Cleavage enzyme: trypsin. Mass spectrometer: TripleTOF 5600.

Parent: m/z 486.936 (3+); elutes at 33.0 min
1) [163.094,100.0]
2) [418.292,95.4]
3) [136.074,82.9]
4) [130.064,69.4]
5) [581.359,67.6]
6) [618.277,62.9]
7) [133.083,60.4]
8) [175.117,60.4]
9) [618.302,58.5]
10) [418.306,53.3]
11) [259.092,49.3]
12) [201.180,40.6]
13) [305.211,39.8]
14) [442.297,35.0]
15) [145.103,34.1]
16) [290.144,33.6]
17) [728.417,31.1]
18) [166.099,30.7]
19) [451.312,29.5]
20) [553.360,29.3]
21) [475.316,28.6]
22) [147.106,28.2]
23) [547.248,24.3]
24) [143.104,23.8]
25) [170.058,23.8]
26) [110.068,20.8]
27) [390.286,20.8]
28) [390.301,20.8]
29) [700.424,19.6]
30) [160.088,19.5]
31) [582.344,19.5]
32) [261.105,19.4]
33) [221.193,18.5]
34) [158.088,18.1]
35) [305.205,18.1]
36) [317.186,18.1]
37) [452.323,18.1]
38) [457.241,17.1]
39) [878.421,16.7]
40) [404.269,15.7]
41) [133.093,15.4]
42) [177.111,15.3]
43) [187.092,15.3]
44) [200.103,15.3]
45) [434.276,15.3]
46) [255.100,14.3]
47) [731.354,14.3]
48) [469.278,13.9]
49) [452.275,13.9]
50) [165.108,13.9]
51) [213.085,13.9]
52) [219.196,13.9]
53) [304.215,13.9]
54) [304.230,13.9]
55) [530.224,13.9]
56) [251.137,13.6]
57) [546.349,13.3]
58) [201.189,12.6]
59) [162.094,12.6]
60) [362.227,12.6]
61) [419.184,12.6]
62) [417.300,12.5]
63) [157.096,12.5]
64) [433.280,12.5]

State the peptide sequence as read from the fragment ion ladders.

The precursor ion at m/z 486.936 carries charge 3+, so its neutral mass is 1457.786 Da.

y-ion ladder, read starting at the C-terminus, from H2O plus a proton (19.018):
y1 175.117: +156.099 = R
y2 290.144: +115.027 = D
y3 419.184: +129.040 = E
y4 547.248: +128.064 = Q
y5 618.277: +71.029 = A
y6 731.354: +113.077 = L/I
y7 878.421: +147.067 = F
Last y ion to whole peptide (MH+): 580.37 = possibly L/I + Y, after taking off the terminal +304.21

The b series goes from the N-terminus, and its starting value is a proton (1.007):
b1 418.292: +417.285 = L/I with the terminal +304.21
b2 581.359: +163.067 = Y
b3 728.417: +147.058 = F

The matched sequence, [iTRAQ8plex]-LYFIAQEDR, has a theoretical mass of 1457.782 Da. The ladders do not distinguish L from I.

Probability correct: 0.90
Identified fragments: 136.074 is immonium Y, 158.088 is y(1)-NH3, 175.117 is y(1), 290.144 is y(2), 305.211 is tag ion, 390.301 is a(1), 418.292 is b(1), 419.184 is y(3), 530.224 is y(4)-NH3, 547.248 is y(4), 553.360 is a(2), 581.359 is b(2), 618.277 is y(5), 700.424 is a(3), 728.417 is b(3), 731.354 is y(6), 878.421 is y(7)